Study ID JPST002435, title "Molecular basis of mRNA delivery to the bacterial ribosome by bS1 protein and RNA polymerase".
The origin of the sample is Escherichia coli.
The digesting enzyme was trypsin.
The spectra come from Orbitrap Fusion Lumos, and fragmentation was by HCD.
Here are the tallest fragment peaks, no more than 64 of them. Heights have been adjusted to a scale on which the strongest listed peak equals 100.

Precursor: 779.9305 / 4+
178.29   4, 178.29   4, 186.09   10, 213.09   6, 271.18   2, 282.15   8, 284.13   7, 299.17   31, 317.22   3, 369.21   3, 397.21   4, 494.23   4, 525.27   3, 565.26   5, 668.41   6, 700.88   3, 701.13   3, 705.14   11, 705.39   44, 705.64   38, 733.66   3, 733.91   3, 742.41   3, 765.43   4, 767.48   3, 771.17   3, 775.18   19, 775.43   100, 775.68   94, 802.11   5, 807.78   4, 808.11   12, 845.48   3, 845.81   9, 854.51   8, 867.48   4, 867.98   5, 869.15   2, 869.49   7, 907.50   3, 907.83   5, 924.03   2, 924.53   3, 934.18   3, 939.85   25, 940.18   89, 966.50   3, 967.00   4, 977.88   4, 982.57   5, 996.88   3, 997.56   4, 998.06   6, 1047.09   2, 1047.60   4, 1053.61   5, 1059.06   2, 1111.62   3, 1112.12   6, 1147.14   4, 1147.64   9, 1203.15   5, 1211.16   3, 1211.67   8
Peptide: QGLPDAIQAEVFLHLTESLAQSVTHIAVK via the M+1 peak
Conf.: 0.90
PTMs: none
Protein: Iron-sulfur cluster assembly protein SufD (sufD, P77689)
Measured neutral mass: 3115.693 Da (M+1 peak)
Stretches of unproven order: Q1-G2, H14-L15, T16-L19, T24-I26, A27-K29
Explained peaks:
186.09,b2
213.09,internal PD
271.18,a3
282.15,b3-NH3
284.13,internal PDA
299.17,b3
317.22,y3
397.21,internal LPDA
494.23,b5-NH3
525.27,internal PDAIQ
565.26,b6-NH3
668.41,y6
705.14,y26^4
705.39,y26^4 13C
705.64,y26^4 13C2
742.41,y14^2
767.48,y7
775.18,p-H2O^4
775.43,p-NH3^4
775.68,p-NH3^4 13C
807.78,y22^3
808.11,y22^3 13C
845.48,y23^3
845.81,y23^3 13C
854.51,y8
867.48,y16^2
867.98,y16^2 13C
869.15,y24^3
869.49,y24^3 13C
907.50,y25^3
907.83,y25^3 13C
924.03,y17^2
924.53,y17^2 13C
939.85,y26^3
940.18,y26^3 13C
966.50,b18-H2O^2
967.00,b18-NH3^2
982.57,y9
997.56,y18^2
998.06,y18^2 13C
1047.09,y19^2
1047.60,y19^2 13C
1053.61,y10
1059.06,b20-NH3^2
1111.62,y20^2
1112.12,y20^2 13C
1147.14,y21^2
1147.64,y21^2 13C
1211.16,y22^2
1211.67,y22^2 13C